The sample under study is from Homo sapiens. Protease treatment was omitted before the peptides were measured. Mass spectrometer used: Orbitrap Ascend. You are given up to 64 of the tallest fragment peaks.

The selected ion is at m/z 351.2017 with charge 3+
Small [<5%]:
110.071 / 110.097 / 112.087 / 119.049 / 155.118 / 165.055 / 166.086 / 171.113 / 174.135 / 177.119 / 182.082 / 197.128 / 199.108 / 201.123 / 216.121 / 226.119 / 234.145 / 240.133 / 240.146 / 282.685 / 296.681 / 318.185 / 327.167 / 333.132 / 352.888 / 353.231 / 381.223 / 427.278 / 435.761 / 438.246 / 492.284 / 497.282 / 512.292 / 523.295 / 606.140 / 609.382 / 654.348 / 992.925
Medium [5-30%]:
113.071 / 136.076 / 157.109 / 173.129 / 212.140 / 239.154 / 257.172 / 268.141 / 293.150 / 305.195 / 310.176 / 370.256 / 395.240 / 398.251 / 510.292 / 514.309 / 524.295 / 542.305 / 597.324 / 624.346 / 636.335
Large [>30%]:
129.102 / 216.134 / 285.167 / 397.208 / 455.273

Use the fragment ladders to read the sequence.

For the precursor at m/z 351.2017 in charge state 3+, the neutral mass is 1050.583 Da.

The y series is read from the C-terminus and starts from water plus a proton (19.018):
y1 182.082: +163.064 = Y
y2 310.176: +128.094 = K
y3 397.208: +87.032 = S
y4 510.292: +113.084 = L/I
y5 597.324: +87.032 = S
y6 654.348: +57.024 = G
The last y ion falls 397.24 short of MH+, which corresponds to an unread stretch

b ladder, read from the N-terminal end, beginning with a proton (1.007):
b2 285.167: +284.160 = a gap that could be Q + R
b3 398.251: +113.084 = L/I
b4 455.273: +57.022 = G
b5 542.305: +87.032 = S

What the steps support is <gap 284.160>LGSLSKY; they leave the rest open. I and L are not distinguished.

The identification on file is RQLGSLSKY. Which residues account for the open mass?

284.160: RQ, 284.160 by calculation
The peptide's calculated mass is 1050.582 Da.

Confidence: confident
Assigned peaks:
mz,ion
112.087,imm. R-NH3
136.076,imm. Y
171.113,internal LG
173.129,internal SL-CO
182.082,y1
199.108,y3(2+)
201.123,internal SL
216.134,internal SK
257.172,a2
268.141,b2-NH3
285.167,b2
293.150,y2-NH3
310.176,y2
370.256,a3
381.223,b3-NH3
397.208,y3
398.251,b3
427.278,a4
435.761,b8(2+)
438.246,b4-NH3
455.273,b4
492.284,y4-H2O
510.292,y4
514.309,a5
524.295,b5-H2O
542.305,b5
597.324,y5
636.335,y6-H2O
654.348,y6